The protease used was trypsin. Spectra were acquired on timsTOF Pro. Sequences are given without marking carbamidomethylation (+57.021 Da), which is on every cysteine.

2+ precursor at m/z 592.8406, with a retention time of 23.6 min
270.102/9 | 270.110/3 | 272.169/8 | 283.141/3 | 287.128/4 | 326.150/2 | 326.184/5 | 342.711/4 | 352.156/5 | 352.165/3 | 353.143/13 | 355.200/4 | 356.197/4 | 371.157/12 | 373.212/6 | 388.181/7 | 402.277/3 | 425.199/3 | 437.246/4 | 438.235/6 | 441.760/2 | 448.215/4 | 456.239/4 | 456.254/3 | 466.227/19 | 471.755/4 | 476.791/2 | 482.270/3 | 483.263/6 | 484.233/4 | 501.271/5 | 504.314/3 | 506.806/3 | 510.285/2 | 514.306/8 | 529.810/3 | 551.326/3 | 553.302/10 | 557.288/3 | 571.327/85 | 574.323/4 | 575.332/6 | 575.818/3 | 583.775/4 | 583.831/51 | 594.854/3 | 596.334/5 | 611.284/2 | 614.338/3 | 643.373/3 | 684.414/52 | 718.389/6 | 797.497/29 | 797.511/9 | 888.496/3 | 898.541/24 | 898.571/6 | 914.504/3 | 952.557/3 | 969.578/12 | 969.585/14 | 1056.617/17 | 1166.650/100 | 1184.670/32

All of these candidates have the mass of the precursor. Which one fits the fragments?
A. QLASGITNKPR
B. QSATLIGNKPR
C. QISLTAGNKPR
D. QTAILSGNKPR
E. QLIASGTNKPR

Answer B: QSATLIGNKPR. Series b and y, matched ions: 3 for A, 11 for B, 4 for C, 4 for D and 3 for E.

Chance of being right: 0.99
Interpreted peaks: b3-NH3 at 270.110, y2 at 272.169, y6(2+) at 342.711, b4-NH3 at 371.157, b4 at 388.181, y9-NH3(2+) at 476.791, b5-H2O at 483.263, b5-NH3 at 484.233, b5 at 501.271, y4 at 514.306, y5 at 571.327, p-H2O(2+) at 583.831, b6-H2O at 596.334, y6 at 684.414, y7 at 797.497, y8 at 898.541, y9-NH3 at 952.557, y9 at 969.585, y10 at 1056.617, p at 1184.670